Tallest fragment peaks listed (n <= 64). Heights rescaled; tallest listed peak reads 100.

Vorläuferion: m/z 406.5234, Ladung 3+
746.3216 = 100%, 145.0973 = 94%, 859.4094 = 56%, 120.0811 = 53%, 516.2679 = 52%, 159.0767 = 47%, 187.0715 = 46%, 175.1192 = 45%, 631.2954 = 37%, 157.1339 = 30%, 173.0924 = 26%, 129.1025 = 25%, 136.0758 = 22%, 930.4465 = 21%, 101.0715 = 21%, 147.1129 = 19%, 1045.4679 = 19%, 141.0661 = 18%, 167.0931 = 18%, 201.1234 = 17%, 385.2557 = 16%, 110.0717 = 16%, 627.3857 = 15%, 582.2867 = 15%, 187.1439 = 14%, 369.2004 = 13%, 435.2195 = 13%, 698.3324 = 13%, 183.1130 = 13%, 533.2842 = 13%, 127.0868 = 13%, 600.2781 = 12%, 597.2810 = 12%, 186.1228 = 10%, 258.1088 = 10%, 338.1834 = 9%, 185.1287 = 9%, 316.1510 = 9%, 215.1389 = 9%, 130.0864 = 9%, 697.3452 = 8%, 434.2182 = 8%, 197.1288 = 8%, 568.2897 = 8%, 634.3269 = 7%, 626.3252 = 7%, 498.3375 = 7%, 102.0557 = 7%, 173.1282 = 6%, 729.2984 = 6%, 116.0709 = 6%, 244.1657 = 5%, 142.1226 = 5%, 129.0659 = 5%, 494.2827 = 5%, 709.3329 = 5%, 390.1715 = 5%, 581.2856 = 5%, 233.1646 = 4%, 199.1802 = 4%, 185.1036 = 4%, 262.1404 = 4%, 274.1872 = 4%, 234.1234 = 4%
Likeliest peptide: TADALDDFH[Carbamidomethyl]R
Assignment confidence: 90%
Modifications: carbamidomethylation on H9 | Molecular formula: C51H76N16O19 | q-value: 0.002 | Organism: Trypanosoma brucei | Precursor neutral mass: 1216.548 Da | Order taken from the database: T1-A2
Peak identities: 746.32 y5; 145.10 a2; 859.41 y6; 120.08 immonium F; 516.27 y3; 159.08 internal AD-CO; 187.07 internal AD; 175.12 y1; 631.30 y4; 157.13 internal AL-CO; 173.09 b2; 930.45 y7; 1045.47 y8; 110.07 immonium H; 369.20 y2; 258.11 internal ADA; 185.13 internal AL; 316.15 y4++; 729.30 y5-NH3; 185.10 y2++

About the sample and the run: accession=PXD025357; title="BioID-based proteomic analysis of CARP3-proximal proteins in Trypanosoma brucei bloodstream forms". This one is from Trypanosoma brucei. Sample conditions: material: cells; time: bloodstream form. The peptides result from digestion with trypsin. These spectra were measured on Q Exactive. Peaks come from MaxQuant's processed lists, in which most multiply charged fragments are given as 1+.